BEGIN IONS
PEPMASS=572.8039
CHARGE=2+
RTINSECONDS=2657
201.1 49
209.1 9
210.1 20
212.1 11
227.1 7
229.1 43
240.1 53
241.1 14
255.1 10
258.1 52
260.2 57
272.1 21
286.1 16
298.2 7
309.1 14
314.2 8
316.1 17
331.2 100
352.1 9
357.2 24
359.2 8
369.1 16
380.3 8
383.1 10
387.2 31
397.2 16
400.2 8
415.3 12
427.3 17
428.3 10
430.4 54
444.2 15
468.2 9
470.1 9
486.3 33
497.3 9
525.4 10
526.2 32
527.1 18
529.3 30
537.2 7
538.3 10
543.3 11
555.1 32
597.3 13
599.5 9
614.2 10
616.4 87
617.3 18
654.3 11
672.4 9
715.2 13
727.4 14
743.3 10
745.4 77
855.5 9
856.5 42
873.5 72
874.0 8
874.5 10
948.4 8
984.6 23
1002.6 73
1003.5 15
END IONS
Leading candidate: (+43.01)-VEQEWVAIK [medium]
Neutral mass: 1143.593 Da
Ions assigned:
* 260.2 = y2
* 272.1 = b2
* 314.2 = y3-17
* 331.2 = y3
* 400.2 = b3
* 430.4 = y4
* 529.3 = b4
* 616.4 = y5
* 617.3 = y5 iso1
* 715.2 = b5
* 727.4 = y6-18
* 745.4 = y6
* 855.5 = y7-18
* 873.5 = y7
* 1002.6 = y8
* 1003.5 = y8 iso1

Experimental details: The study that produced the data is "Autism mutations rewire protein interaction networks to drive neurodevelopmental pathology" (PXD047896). The specimen is from Homo sapiens. Experimental condition: method: Orbitrap Fusion Lumos, label-free. Proteins were digested with trypsin. Fragmentation by HCD. Fragment masses are of low resolution, good to about 0.5 m/z.